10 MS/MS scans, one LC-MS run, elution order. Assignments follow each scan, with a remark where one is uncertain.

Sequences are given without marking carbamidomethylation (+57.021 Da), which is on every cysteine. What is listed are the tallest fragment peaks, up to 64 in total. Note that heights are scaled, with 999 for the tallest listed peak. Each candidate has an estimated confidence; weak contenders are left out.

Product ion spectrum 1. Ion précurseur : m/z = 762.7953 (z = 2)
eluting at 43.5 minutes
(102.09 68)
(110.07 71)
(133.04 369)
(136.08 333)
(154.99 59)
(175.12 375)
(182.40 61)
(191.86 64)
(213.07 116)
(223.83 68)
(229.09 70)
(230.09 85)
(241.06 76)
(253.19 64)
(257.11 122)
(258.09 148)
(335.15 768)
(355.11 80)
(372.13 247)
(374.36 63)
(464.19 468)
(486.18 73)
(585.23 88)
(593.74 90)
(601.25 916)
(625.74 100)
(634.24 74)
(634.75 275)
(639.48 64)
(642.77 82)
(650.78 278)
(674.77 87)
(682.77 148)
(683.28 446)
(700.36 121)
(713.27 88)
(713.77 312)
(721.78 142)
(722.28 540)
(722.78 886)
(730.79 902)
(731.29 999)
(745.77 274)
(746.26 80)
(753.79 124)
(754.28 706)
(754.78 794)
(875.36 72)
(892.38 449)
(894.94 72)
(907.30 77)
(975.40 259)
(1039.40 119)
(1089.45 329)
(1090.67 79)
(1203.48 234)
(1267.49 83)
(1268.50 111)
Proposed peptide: CPNNM(ox)QYHECR [very high]
Peaks accounted for: imm(H) at 110.07; a1 at 133.04; imm(Y) at 136.08; y1 at 175.12; int. NN at 229.09; a2 at 230.09; b2 at 258.09; y2 at 335.15; b3-NH3 at 355.11; b3 at 372.13; y3 at 464.19; b4 at 486.18; y4 at 601.25; y9-NH3++ at 625.74; y9++ at 634.24; y10-CH4SO++ at 650.78; y10++ at 682.77; precursor-CH4SO++ at 730.79; precursor-CH4SO++ isotope at 731.29; precursor-H2O++ at 753.79; precursor-NH3++ at 754.28; precursor-NH3++ isotope at 754.78; y6 at 892.38; b7-NH3 at 907.30; y7 at 1039.40; y8-CH4SO at 1089.45; y9 at 1267.49; y9 isotope at 1268.50

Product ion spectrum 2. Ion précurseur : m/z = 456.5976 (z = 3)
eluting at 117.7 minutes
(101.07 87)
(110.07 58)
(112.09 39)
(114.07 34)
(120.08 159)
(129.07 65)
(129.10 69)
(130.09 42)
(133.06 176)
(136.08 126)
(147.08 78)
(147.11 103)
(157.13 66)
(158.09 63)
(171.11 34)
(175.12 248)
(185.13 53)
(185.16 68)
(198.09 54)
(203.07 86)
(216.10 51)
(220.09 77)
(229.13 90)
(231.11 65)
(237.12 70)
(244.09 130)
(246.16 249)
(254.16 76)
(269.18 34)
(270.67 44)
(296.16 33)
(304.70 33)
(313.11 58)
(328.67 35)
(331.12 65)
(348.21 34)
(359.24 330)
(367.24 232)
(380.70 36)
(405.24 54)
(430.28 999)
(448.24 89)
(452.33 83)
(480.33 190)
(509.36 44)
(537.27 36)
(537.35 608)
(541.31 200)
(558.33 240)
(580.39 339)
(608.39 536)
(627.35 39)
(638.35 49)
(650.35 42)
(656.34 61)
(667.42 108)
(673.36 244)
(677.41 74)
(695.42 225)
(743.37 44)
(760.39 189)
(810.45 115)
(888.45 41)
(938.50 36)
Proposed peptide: RPLLGASN(deam)QALAR [high]
Peaks accounted for: imm(Q) at 101.07; imm(R-NH3) at 112.09; int. GA at 129.07; int. AL-CO at 157.13; y1-NH3 at 158.09; int. LG at 171.11; y1 at 175.12; int. AL at 185.13; int. GAS-H2O at 198.09; int. SN(deam) at 203.07; int. GAS at 216.10; y2-NH3 at 229.13; int. N(deam)Q at 244.09; y2 at 246.16; b2 at 254.16; b5++ at 269.18; b6++ at 304.70; int. SN(deam)Q-H2O at 313.11; y6-NH3++ at 328.67; int. SN(deam)Q at 331.12; b7++ at 348.21; y3 at 359.24; b3 at 367.24; y7++ at 380.70; y4 at 430.28; a4 at 452.33; b4 at 480.33; a5 at 509.36; b5 at 537.35; y5-NH3 at 541.31; y5 at 558.33; a6 at 580.39; b6 at 608.39; y6-NH3 at 656.34; a7 at 667.42; y6 at 673.36; b7-H2O at 677.41; b7 at 695.42; y7-NH3 at 743.37; y7 at 760.39; b8 at 810.45; y9 at 888.45; b9 at 938.50

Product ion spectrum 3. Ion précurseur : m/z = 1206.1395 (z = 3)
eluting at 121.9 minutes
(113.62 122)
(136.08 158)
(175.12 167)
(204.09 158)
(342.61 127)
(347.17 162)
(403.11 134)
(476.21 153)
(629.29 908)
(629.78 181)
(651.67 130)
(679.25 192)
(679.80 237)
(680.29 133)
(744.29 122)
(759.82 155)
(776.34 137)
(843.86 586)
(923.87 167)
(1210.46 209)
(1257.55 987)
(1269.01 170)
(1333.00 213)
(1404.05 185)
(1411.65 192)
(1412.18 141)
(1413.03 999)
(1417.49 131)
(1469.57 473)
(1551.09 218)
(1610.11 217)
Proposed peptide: LDDGDYLCEDGCQNNCPACTPGQAQHYEGDR as its M+1 isotope [low] or LDDGDYLCEDGCQNN(deam)CPACTPGQAQHYEGDR [very low] or LDDGDYLCEDGCQN(deam)NCPACTPGQAQHYEGDR [very low] or LDDGDYLCEDGCQ(deam)NNCPACTPGQAQHYEGDR [very low]
Peaks accounted for, taking the likeliest candidate: imm(Y) at 136.08; y1 at 175.12; y3 at 347.17; int. DDGD at 403.11; y4 at 476.21; y11++ at 629.29; b6 at 679.25; y12++ at 679.80; y13++ at 759.82; y6 at 776.34; y15++ at 843.86; y16++ at 923.87; y21++ at 1210.46; y11 at 1257.55; y24-NH3++ at 1404.05

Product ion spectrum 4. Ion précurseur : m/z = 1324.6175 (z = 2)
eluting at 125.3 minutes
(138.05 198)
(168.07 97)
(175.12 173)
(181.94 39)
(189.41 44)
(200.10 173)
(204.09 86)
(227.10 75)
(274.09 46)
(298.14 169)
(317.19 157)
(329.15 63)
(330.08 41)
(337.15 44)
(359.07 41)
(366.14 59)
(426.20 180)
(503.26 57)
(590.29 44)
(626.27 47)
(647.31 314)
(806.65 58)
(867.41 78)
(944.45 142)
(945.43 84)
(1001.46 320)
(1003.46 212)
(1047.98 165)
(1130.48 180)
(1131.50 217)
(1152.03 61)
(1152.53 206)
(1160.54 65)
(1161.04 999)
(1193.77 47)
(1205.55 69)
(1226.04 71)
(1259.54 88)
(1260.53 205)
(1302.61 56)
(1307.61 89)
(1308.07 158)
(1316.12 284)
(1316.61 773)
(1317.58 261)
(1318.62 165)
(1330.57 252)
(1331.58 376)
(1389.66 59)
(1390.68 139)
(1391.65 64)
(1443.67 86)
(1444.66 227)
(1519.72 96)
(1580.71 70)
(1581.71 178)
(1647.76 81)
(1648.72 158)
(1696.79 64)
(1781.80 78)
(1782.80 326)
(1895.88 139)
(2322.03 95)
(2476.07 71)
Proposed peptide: GAAEPEAQLSNHLAEEGPAEGSGEAAR [very high]
Peaks accounted for: y1 at 175.12; b3 at 200.10; int. AEP at 298.14; y3 at 317.19; b4 at 329.15; b5 at 426.20; y5 at 503.26; y6 at 590.29; b7 at 626.27; y7 at 647.31; b9 at 867.41; y10 at 944.45; y11 at 1001.46; y20-NH3++ at 1003.46; y23-NH3++ at 1152.03; y23++ at 1160.54; b12 at 1205.55; y13 at 1259.54; b13 at 1318.62; y14 at 1330.57; b14 at 1389.66; y15 at 1443.67; y16 at 1580.71; b16 at 1647.76; y18 at 1781.80

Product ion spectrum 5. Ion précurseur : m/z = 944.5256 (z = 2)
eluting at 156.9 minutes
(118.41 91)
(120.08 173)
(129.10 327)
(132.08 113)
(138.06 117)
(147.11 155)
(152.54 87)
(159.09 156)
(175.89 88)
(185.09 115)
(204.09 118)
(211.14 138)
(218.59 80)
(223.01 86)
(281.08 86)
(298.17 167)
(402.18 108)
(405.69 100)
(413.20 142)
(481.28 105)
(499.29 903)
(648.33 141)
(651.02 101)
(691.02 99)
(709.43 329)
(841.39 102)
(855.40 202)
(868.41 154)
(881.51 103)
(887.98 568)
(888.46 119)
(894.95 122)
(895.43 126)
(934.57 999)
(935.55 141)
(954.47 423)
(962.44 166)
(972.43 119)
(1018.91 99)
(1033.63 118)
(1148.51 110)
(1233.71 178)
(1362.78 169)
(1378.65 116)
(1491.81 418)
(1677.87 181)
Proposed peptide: LPSVEEAEVPKPLPPASK [very high]
Peaks accounted for: y1-H2O at 129.10; y1 at 147.11; int. PS at 185.09; b2 at 211.14; b3 at 298.17; y5-H2O at 481.28; y5 at 499.29; y7 at 709.43; b8 at 855.40; y17++ at 887.98; y9 at 934.57; b9 at 954.47; y10 at 1033.63; y12 at 1233.71; y13 at 1362.78; y14 at 1491.81

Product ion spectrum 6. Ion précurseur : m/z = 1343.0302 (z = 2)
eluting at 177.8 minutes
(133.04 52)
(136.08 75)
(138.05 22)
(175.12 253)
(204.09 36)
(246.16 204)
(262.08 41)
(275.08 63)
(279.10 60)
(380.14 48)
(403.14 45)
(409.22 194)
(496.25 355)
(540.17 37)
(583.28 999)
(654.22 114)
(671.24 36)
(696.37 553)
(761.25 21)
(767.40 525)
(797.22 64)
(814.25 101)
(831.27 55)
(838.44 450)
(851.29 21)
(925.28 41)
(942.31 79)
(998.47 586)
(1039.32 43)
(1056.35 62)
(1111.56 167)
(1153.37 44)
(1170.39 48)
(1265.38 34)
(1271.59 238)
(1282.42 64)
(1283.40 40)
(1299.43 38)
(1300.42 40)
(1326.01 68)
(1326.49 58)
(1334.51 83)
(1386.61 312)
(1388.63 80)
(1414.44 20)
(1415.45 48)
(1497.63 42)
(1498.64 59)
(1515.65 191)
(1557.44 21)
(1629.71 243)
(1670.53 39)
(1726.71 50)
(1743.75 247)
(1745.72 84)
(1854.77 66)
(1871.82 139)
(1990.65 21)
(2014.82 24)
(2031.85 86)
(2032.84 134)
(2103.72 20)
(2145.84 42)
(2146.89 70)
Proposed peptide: YDTCNCQNNEDCLCAALSSYAR [very high]
Peaks accounted for: imm(C(cam)) at 133.04; imm(Y) at 136.08; y1 at 175.12; y2 at 246.16; int. TC at 262.08; int. CN at 275.08; b2 at 279.10; b3 at 380.14; int. NCQ at 403.14; y3 at 409.22; y4 at 496.25; b4 at 540.17; y5 at 583.28; b5 at 654.22; y6 at 696.37; y7 at 767.40; b6-NH3 at 797.22; b6 at 814.25; y8 at 838.44; b7-NH3 at 925.28; b7 at 942.31; y9 at 998.47; b8-NH3 at 1039.32; b8 at 1056.35; y10 at 1111.56; b9-NH3 at 1153.37; b9 at 1170.39; y11 at 1271.59; b10-NH3 at 1282.42; b10 at 1299.43; precursor-NH3++ at 1334.51; y12 at 1386.61; y13-H2O at 1497.63; y13-NH3 at 1498.64; y13 at 1515.65; y14 at 1629.71; b13-NH3 at 1670.53; y15-NH3 at 1726.71; y15 at 1743.75; y16-NH3 at 1854.77; y16 at 1871.82; y17-NH3 at 2014.82; y17 at 2031.85; y17 isotope at 2032.84

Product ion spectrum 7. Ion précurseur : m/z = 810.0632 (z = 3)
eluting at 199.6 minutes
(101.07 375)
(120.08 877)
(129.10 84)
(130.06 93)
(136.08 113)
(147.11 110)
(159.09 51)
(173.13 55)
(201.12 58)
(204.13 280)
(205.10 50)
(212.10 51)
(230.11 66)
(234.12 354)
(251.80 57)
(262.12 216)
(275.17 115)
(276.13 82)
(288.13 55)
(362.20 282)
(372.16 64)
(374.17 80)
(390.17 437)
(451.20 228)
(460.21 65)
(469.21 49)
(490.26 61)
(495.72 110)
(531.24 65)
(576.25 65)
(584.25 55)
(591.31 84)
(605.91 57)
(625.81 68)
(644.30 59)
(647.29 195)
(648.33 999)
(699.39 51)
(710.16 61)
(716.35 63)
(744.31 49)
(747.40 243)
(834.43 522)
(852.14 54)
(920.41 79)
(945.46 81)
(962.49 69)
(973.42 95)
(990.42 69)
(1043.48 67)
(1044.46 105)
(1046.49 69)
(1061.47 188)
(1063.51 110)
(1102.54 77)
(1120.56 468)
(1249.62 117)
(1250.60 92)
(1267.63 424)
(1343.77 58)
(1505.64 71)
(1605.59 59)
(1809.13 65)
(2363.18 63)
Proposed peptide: NFQWANTGAAVFGTQSVGTQSAGK as its M+1 isotope [high]
Peaks accounted for: imm(Q) at 101.07; imm(F) at 120.08; y1-H2O at 129.10; y1 at 147.11; imm(W) at 159.09; y2 at 204.13; int. FG at 205.10; int. TQ-H2O at 212.10; int. TQ at 230.11; a2 at 234.12; b2 at 262.12; y3 at 275.17; int. FQ at 276.13; y4 at 362.20; b3-H2O at 372.16; int. GTQS at 374.17; b3 at 390.17; y5 at 490.26; b4 at 576.25; y6 at 591.31; b5 at 647.29; y7 at 648.33; b6-NH3 at 744.31; y8 at 747.40; y9 at 834.43; y10-NH3 at 945.46; y10 at 962.49; b9-NH3 at 973.42; b10-NH3 at 1044.46; b10 at 1061.47; y12-H2O at 1102.54; y12 at 1120.56; y13-H2O at 1249.62; y13-NH3 at 1250.60; y13 at 1267.63

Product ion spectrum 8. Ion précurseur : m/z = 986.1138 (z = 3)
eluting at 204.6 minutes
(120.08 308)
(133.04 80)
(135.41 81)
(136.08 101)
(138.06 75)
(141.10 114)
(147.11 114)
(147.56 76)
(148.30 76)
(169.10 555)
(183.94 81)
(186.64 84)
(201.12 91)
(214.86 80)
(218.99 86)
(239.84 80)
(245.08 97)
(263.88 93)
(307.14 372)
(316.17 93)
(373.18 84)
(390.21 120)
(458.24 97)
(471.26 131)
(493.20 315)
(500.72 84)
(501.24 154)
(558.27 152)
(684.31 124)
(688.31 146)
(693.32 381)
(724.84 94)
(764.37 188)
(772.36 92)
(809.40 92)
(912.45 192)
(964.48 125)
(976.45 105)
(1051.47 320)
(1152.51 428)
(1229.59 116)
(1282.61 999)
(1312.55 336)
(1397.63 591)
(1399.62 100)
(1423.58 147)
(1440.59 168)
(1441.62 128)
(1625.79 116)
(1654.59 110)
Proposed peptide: (carb)-AAFGQGSGPIMLDEVQCTGTEASLADCK [high]
Peaks accounted for: imm(F) at 120.08; imm(C(cam)) at 133.04; y1 at 147.11; y2 at 307.14; y4 at 493.20; y6 at 693.32; y7 at 764.37; y9-H2O at 976.45; y10 at 1051.47; y11 at 1152.51; y12 at 1312.55; b14-H2O at 1399.62; y13-NH3 at 1423.58; y13 at 1440.59

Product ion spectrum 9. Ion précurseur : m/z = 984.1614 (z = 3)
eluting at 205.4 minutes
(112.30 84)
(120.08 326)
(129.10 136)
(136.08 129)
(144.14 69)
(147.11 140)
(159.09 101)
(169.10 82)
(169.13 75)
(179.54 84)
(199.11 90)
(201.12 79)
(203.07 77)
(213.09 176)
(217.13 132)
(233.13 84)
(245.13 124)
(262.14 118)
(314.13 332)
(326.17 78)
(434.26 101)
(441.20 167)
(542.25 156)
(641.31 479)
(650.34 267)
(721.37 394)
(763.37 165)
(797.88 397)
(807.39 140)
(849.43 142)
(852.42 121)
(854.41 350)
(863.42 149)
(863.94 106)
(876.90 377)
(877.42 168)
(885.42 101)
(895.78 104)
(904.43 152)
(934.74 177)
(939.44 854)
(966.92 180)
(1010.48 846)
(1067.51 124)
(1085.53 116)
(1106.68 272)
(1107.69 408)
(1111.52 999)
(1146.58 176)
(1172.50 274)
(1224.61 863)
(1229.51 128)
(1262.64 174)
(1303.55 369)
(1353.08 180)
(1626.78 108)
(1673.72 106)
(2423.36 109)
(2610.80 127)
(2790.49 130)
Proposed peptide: TPDIDVPKENITSDSLLTASMASESTVK as its M+1 isotope [high]
Peaks accounted for: y1-H2O at 129.10; y1 at 147.11; b2 at 199.11; int. SL at 201.12; int. SD at 203.07; int. PD at 213.09; b3 at 314.13; int. PDI at 326.17; y4 at 434.26; b5 at 542.25; b6 at 641.31; y6 at 650.34; y7 at 721.37; b14++ at 763.37; b15-H2O++ at 797.88; b8-NH3 at 849.43; y8 at 852.42; b16-H2O++ at 854.41; b16++ at 863.42; y9 at 939.44; y10 at 1010.48; y11 at 1111.52; y22-NH3++ at 1146.58; y12 at 1224.61; y16 at 1626.78

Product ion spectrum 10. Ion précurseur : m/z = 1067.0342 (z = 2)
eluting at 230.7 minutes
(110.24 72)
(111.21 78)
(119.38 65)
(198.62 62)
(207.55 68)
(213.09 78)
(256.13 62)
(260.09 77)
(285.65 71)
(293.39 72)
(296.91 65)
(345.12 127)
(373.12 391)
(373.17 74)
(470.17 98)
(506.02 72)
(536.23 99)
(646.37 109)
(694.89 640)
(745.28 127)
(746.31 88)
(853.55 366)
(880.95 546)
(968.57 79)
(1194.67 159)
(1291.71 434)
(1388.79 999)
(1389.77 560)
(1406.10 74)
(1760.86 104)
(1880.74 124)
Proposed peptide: N(deam)GSLPDCPPPEDPAIAQLLK [high]
Peaks accounted for: int. PD at 213.09; b3 at 260.09; int. PDC at 373.12; b4 at 373.17; int. PDCP at 470.17; int. PPPED at 536.23; y12++ at 646.37; y13++ at 694.89; b7 at 745.28; y8 at 853.55; y16++ at 880.95; y9 at 968.57; y11 at 1194.67; y12 at 1291.71; y13 at 1388.79; y16 at 1760.86

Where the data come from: The material is from Homo sapiens. The protein sample was treated with trypsin for digestion. Fragmented using HCD.